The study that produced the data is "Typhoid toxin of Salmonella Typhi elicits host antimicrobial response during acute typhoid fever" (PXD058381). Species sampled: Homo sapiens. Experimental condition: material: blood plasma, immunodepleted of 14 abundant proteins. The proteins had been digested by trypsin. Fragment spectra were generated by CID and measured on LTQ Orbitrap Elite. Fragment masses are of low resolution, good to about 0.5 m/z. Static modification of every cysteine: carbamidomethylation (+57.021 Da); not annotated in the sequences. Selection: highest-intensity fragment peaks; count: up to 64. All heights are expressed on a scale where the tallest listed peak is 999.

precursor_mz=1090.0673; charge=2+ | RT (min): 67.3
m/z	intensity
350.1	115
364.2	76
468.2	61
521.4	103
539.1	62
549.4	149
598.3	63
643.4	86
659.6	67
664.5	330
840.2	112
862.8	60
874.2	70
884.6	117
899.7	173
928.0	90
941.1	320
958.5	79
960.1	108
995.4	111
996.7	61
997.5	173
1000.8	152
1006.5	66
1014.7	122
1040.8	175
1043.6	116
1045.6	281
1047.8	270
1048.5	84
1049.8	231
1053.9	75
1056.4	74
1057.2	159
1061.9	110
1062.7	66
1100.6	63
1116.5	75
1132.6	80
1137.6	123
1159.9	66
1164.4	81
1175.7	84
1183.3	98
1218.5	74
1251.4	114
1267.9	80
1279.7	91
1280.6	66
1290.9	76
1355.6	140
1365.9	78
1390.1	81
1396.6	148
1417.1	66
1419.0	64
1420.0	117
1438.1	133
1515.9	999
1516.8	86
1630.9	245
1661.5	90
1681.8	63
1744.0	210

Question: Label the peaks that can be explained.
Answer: 643.4 = y5 | 884.6 = y7 | 1047.8 = y8 | 1290.9 = y10 | 1419.0 = y11 | 1515.9 = y12 | 1630.9 = y13 | 1744.0 = y14 | 941.1 = y15^2+ | 997.5 = y16^2+ | 1061.9 = y17^2+ | 549.4 = b5 | 664.5 = b6 | 1132.6 = b10 | 521.4 = a5 | 1516.8 = y12 iso1

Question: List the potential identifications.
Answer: GQIHLDPQQDYQLLQVQR (confident, 99%)